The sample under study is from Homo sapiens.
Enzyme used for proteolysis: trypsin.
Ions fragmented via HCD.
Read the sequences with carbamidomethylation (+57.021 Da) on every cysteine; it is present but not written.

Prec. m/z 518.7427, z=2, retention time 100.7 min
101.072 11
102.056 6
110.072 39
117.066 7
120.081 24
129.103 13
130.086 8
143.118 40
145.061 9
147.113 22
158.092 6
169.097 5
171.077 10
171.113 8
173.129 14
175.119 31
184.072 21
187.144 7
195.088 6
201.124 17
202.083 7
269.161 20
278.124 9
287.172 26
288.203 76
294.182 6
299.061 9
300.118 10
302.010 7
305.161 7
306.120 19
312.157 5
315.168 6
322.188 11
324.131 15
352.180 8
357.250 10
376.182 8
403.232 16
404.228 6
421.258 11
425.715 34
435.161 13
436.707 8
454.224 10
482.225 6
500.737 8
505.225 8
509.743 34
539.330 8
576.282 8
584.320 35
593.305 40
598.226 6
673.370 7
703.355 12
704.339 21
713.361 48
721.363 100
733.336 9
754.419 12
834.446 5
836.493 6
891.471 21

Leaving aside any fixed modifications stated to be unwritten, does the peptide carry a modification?
No, none to report.

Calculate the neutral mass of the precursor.
Neutral mass = 2 × (m/z − 1.00728) = 1035.471 Da.

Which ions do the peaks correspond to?
102.056 a1 | 110.072 Imm-H | 120.081 Imm-F | 158.092 y1-NH3 | 175.119 y1 | 305.161 y2-NH3 | 306.120 b3-H2O | 322.188 y2 | 324.131 b3 | 404.228 y3-NH3 | 421.258 y3 | 425.715 y6^2 | 435.161 b4-H2O | 454.224 y7^2 | 509.743 p-H2O^2 | 584.320 y4 | 598.226 b5-H2O | 713.361 y5

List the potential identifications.
EGHEYVFR
Probability: 0.90